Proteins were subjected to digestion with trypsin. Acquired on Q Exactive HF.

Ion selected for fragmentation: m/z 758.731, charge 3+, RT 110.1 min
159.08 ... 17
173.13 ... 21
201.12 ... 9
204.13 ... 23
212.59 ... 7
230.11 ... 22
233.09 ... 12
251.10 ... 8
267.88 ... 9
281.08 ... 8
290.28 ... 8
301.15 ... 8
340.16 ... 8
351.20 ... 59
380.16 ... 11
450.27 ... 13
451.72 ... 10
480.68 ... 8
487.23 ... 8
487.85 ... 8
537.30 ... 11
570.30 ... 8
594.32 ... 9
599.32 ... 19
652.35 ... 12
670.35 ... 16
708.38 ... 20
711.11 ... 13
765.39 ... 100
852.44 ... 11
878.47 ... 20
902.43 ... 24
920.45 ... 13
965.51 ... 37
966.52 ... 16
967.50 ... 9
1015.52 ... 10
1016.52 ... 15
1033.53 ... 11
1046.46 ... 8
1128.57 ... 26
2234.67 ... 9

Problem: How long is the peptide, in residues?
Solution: Length: 23 residues.

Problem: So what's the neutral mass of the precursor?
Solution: 2273.171 Da, which is the difference m/z − 1.00728 multiplied by 3.

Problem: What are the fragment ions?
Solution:
159.08: b2
173.13: internal SL-CO
201.12: internal SL
204.13: y2
230.11: b3
233.09: internal YS-H2O
251.10: internal YS
301.15: b4
340.16: b5-H2O
351.20: y3
450.27: y4
537.30: y5
594.32: y6
599.32: b7
652.35: b8-H2O
670.35: b8
765.39: y8
878.47: y9
902.43: b10-H2O
920.45: b10
965.51: y10
1015.52: b11-H2O
1033.53: b11
1128.57: y11

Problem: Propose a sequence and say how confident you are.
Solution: TGAAGQIAYSLLYSIGNGSVFGK
Conf.: 0.99
Alternative assignments: -

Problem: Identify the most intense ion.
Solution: The ion observed at m/z 765.39 is y8. It represents the last 8 residues (GNGSVFGK), charge 1+.